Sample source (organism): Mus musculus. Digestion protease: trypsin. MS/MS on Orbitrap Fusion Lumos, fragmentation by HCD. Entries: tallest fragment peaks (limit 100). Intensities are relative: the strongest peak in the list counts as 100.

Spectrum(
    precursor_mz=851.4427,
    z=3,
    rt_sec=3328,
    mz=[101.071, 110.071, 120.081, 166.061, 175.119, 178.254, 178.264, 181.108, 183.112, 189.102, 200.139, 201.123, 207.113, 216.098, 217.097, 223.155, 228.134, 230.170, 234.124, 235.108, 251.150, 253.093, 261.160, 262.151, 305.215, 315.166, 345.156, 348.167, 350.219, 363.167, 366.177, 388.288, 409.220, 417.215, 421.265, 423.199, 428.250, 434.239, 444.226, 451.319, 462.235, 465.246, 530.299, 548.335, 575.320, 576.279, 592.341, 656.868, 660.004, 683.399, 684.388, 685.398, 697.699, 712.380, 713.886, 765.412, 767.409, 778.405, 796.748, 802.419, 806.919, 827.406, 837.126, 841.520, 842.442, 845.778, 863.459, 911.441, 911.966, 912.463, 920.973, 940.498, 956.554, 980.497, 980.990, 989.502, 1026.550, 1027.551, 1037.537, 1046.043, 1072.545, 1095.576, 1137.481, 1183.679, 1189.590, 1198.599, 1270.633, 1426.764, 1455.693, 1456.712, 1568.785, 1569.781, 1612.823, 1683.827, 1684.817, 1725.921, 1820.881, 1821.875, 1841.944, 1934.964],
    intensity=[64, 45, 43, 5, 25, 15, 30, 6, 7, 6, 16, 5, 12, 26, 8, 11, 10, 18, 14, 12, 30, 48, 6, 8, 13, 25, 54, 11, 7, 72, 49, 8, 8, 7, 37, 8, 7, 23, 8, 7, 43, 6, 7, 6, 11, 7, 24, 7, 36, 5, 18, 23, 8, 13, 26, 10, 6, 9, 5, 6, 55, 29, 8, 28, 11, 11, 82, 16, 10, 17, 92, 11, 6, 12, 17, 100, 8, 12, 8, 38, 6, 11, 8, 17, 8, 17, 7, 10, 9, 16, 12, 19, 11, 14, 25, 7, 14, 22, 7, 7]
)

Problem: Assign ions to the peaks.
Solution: 175.12 y1 +R, 262.15 y2 +S, 409.22 y3 +F, 841.52 y4 +K(+304.21), 421.27 y4++, 956.55 y5 +D, 1183.68 y8 +GGI, 592.34 y8++, 656.87 y9++ +E, 1426.76 y10 +N, 713.89 y10++, 778.41 y11++ +E, 1612.82 y12 +G, 806.92 y12++, 1725.92 y13 +I, 863.46 y13++, 920.97 y14++ +D, 989.50 y15++ +H, 1046.04 y16++ +L, 1095.58 y17++ +V, 802.42 y19+++ +SQ, 235.11 b2 +FS, 363.17 b3 +Q, 462.24 b4 +V, 575.32 b5 +L, 712.38 b6 +H, 827.41 b7 +D, 940.50 b8 +I, 1072.55 b17++, 911.97 y14-H2O++, 912.46 y14-NH3++, 980.99 y15-NH3++, 1037.54 y16-NH3++, 217.10 b2-H2O, 345.16 b3-H2O, 444.23 b4-H2O, 207.11 a2, 434.24 a4, 684.39 a6, 200.14 internal-QV-CO, 216.10 internal-SQ, 223.16 internal-LH-CO, 228.13 internal-QV, 251.15 internal-LH, 253.09 internal-HD, 315.17 internal-SQV, 350.22 internal-VLH, 366.18 internal-LHD, 423.20 internal-HDIG, 428.25 internal-SQVL, 465.25 internal-VLHD, 548.34 internal-DK(+304.21), 101.07 immonium Q, 110.07 immonium H, 120.08 immonium F, 305.22 cleaved tag

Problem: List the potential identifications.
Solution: FSQVLHDIGENEGGIDK(+304.21)FSR (prob. 0.99)